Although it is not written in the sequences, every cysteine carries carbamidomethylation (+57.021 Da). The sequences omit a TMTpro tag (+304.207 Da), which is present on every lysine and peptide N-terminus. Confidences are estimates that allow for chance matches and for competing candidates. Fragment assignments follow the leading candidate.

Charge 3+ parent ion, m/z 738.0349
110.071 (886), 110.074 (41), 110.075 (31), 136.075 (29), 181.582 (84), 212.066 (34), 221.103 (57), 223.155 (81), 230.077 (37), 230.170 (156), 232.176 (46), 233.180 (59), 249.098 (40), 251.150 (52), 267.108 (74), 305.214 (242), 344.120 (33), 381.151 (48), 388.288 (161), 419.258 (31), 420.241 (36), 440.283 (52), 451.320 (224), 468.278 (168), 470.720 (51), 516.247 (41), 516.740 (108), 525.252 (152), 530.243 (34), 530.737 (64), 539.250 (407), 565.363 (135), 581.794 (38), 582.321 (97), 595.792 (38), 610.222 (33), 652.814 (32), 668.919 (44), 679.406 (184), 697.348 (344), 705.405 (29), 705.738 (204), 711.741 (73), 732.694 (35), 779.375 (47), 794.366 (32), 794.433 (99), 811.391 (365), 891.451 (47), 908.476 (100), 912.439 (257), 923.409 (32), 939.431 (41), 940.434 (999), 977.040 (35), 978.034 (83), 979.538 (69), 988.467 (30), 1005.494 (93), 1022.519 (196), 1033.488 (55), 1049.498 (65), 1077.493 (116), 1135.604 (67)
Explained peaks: {"H immonium": 110.071, "Y immonium": 136.075, "int. HI-CO": 223.155, "int. ND": 230.077, "int. EH-H2O": 249.098, "int. HI": 251.150, "int. EH": 267.108, "tag ion": 305.214, "int. NDN": 344.120, "int. NEH": 381.151, "a1": 440.283, "y1": 451.320, "b1": 468.278, "b6-H2O²⁺": 530.243, "b6-NH3²⁺": 530.737, "b6²⁺": 539.250, "y2": 565.363, "b2": 582.321, "b7²⁺": 595.792, "b8²⁺": 652.814, "y3": 679.406, "b3": 697.348, "b4-NH3": 794.366, "y4": 794.433, "b4": 811.391, "y5-NH3": 891.451, "y5": 908.476, "a5": 912.439, "b5-NH3": 923.409, "b5": 940.434, "y6-NH3": 1005.494, "y6": 1022.519, "a6": 1049.498, "b6": 1077.493, "y7": 1135.604}
ID: YNDNEHINNDNNK
Reliability: 0.99
Alternative assignments: none
PTMs: only the fixed ones
Formula: C80[13C]14H144N24[15N]4O33
Calculated monoisotopic mass: 2211.0802 Da
Residues whose order the peaks leave open: none

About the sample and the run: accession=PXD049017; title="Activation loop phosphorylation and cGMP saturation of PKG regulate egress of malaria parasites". Sample source (organism): Plasmodium falciparum 3D7. Sample details: strain: 3D7; material: schizonts; treatment: compound 2 for 2 h then washout for 15 min; extract: phosphopeptides (SMOAC TiO2 and Fe-NTA), high pH reversed-phase fraction; tmt mix: PKG-GFP control, pkg T695A and pkg T695E lines (rapamycin treated), 3 biological x 2 technical replicates; fraction: 4. Protein cleavage by trypsin. For these measurements the instrument was Orbitrap Eclipse and fragmentation was done by HCD.